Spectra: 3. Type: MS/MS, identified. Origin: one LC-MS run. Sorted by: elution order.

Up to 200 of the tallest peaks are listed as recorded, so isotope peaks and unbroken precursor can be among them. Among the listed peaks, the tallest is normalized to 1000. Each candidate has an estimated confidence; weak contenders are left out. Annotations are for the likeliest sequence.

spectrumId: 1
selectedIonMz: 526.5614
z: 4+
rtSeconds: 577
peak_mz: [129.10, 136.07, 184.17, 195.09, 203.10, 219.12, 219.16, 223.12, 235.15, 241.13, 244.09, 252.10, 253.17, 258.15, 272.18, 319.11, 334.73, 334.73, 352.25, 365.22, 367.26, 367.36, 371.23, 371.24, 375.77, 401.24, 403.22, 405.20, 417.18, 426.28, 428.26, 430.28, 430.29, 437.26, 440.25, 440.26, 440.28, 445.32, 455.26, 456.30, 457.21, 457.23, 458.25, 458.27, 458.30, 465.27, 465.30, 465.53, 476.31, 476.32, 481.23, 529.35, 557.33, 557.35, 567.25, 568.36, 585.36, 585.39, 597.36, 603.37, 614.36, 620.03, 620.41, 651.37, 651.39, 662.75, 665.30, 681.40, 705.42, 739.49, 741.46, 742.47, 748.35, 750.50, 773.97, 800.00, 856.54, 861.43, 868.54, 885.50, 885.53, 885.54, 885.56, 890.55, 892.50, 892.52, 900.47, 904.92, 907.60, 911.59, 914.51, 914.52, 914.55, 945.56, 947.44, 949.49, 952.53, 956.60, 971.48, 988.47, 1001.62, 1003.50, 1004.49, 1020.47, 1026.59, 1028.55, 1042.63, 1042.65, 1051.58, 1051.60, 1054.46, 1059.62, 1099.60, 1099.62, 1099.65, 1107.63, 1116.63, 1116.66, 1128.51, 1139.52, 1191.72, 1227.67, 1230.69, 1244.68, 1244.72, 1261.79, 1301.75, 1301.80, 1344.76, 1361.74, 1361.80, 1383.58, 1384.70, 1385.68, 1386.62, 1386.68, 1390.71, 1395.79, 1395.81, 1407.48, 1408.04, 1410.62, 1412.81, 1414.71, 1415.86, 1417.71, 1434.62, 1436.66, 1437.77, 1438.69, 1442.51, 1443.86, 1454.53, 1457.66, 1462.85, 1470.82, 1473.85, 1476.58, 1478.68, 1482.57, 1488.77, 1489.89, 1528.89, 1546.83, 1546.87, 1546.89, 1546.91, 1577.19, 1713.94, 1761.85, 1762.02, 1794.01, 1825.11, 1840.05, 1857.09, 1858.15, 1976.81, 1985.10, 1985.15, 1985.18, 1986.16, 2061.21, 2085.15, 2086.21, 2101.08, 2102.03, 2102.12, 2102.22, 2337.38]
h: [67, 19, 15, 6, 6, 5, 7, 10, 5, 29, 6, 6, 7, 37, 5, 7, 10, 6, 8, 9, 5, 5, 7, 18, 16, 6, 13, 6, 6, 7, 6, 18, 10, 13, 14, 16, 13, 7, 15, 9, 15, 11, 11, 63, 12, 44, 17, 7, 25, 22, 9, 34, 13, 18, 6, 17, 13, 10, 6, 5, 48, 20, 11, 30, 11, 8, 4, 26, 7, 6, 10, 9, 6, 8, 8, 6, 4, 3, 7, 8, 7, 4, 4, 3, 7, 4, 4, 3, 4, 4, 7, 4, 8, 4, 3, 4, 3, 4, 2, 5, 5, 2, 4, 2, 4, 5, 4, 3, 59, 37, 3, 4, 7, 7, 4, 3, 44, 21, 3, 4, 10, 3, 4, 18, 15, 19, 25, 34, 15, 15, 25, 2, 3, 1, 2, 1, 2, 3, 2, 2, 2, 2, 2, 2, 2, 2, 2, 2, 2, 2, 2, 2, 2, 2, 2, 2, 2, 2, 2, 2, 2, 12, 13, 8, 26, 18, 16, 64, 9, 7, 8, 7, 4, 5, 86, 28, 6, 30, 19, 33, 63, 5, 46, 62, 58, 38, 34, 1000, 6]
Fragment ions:
- b2-NH3, 241.13
- b2, 258.15
- b3, 371.24
- a4, 430.28
- b4-H2O, 440.26
- b9-H2O++, 455.26
- b4, 458.27
- a5, 529.35
- b5, 557.35
- b6-NH3, 597.36
- b6, 614.36
- b16+++, 620.03
- y11++, 681.40
- y13++, 773.97
- y7, 892.50
- y16-H2O++, 914.55
- y17++, 1001.62
- y11-NH3, 1344.76
- y11, 1361.74
- b13-H2O, 1462.85
- y12, 1489.89
- y13-H2O, 1528.89
- y13, 1546.89
- b16-H2O, 1840.05
- b16, 1858.15
- y17-NH3, 1985.15
- b17, 1986.16
Candidate sequences: {"TRISVGKANKRLRYVDQV": 0.90}

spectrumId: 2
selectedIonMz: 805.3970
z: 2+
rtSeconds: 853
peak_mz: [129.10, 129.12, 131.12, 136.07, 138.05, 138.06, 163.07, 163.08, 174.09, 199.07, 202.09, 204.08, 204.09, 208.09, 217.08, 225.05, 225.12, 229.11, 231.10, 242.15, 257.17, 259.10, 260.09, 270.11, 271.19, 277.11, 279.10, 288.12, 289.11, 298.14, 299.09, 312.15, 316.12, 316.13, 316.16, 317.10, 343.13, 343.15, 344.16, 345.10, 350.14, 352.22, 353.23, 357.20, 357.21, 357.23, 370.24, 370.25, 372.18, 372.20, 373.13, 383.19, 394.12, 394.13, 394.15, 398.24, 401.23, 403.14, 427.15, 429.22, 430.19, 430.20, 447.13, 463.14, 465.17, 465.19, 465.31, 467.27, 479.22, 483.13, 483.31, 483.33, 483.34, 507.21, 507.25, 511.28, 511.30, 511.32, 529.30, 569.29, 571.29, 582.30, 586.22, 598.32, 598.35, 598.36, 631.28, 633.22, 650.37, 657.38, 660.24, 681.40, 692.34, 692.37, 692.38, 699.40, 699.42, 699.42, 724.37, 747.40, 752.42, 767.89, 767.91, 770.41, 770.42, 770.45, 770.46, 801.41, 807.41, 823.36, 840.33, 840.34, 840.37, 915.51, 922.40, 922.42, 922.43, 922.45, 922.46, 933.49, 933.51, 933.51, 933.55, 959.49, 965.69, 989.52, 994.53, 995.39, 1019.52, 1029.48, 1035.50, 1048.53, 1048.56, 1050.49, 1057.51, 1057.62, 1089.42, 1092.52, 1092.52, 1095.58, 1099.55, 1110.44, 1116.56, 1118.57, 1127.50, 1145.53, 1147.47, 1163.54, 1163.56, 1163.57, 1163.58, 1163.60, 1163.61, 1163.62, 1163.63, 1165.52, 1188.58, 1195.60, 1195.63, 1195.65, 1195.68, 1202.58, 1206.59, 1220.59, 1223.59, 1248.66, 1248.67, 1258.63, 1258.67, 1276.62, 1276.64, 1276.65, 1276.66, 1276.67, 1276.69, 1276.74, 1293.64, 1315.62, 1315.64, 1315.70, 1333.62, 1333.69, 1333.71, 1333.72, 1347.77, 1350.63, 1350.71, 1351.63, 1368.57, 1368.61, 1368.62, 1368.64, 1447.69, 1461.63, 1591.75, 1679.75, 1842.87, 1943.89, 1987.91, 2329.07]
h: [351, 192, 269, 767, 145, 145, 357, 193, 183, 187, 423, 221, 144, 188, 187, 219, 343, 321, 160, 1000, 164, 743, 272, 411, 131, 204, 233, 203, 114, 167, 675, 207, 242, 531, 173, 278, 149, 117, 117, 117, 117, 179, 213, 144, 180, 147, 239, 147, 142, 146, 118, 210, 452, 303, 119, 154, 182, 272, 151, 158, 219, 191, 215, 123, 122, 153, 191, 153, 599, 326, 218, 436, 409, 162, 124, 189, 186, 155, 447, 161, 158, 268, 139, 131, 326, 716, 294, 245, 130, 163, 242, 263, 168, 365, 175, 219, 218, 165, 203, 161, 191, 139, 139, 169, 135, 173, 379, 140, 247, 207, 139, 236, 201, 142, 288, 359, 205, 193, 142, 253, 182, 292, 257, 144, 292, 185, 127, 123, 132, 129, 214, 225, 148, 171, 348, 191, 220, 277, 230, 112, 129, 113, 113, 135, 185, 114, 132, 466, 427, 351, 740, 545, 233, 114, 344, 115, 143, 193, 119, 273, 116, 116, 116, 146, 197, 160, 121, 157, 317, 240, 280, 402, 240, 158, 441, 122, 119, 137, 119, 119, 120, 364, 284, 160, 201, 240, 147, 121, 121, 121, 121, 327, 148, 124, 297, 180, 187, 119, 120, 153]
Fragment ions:
- immonium Y, 136.07
- y2, 163.07
- b2-NH3, 225.12
- b2, 242.15
- y3-H2O, 259.10
- y3-NH3, 260.09
- int(DTA-H2O), 270.11
- y3, 277.11
- int(DTA), 288.12
- y4-H2O, 316.13
- y4-NH3, 317.10
- b3-H2O, 352.22
- b3-NH3, 353.23
- int(KLD), 357.21
- b3, 370.24
- int(QKL), 370.25
- int(LGNS), 372.18
- int(YDD), 394.13
- y5-H2O, 429.22
- y5-NH3, 430.19
- int(AYDD), 465.17
- b4-H2O, 465.31
- b8++, 467.27
- b4, 483.33
- int(YDDL), 507.21
- b10++, 582.30
- b5, 598.36
- y7-NH3, 660.24
- b6-H2O, 681.40
- b6, 699.40
- b13++, 724.37
- b7-H2O, 752.42
- b14++, 767.89
- b7, 770.46
- y8, 840.34
- b8-H2O, 915.51
- b8, 933.51
- y10-NH3, 995.39
- b9, 1048.53
- y11-NH3, 1110.44
- b10-H2O, 1145.53
- b10, 1163.56
- a11, 1248.66
- b11-H2O, 1258.67
- b11, 1276.64
- b12-H2O, 1315.64
- b12, 1333.69
- y13-H2O, 1350.63
- y13-H2O isotope, 1351.63
- y13, 1368.64
- b13, 1447.69
Candidate sequences: {"LQKLDTAYDDLGNSG": 0.99}

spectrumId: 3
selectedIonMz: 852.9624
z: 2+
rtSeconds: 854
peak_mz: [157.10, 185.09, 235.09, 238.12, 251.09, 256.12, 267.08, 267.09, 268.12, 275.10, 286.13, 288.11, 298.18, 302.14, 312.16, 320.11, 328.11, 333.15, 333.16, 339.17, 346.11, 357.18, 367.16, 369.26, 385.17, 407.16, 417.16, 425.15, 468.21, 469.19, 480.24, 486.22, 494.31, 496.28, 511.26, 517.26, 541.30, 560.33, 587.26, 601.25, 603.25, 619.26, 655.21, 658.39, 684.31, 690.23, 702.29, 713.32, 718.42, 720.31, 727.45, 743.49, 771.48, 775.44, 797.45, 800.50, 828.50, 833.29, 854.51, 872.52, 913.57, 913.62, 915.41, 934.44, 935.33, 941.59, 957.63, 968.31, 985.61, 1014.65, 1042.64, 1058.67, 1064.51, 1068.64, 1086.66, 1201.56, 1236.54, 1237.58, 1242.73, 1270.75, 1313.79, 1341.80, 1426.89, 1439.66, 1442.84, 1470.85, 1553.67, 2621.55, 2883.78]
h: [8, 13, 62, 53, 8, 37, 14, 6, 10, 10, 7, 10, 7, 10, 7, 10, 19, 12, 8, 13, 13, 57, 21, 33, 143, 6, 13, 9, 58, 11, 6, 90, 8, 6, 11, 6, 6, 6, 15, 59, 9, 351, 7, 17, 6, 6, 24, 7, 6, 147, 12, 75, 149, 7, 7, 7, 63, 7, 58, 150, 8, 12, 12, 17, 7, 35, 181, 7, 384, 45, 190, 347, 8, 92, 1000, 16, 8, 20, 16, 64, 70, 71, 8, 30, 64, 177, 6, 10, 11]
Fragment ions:
- int(AET), 302.14
- int(TPSA), 357.18
- int(PSAE), 385.17
- y4-H2O, 417.16
- int(PSAET), 486.22
- y6-H2O, 601.25
- y6, 619.26
- b6, 658.39
- y7-H2O, 702.29
- y7, 720.31
- a7, 743.49
- b7, 771.48
- b8, 872.52
- y9, 934.44
- b9, 985.61
- a10, 1058.67
- b10-H2O, 1068.64
- b10, 1086.66
- a12, 1242.73
- b12, 1270.75
- a13, 1313.79
- b13, 1341.80
Candidate sequences: {"IVRSTTITLTPSAETD": 0.99}

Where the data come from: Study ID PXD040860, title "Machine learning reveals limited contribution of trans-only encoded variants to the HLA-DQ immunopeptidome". Sample organism: Homo sapiens. Recorded for this sample: run type: fraction series; strain: IHW09060; material: HLA-homozygous B lymphoblastoid cells; medium: RPMI with 15% fetal bovine serum and sodium pyruvate; extract: HLA-DQ-bound peptides (SPVL3 antibody affinity eluate); fraction: RP-HPLC fraction 19. Undigested sample; no protease applied. The experiment used TripleTOF 5600 as its mass spectrometer.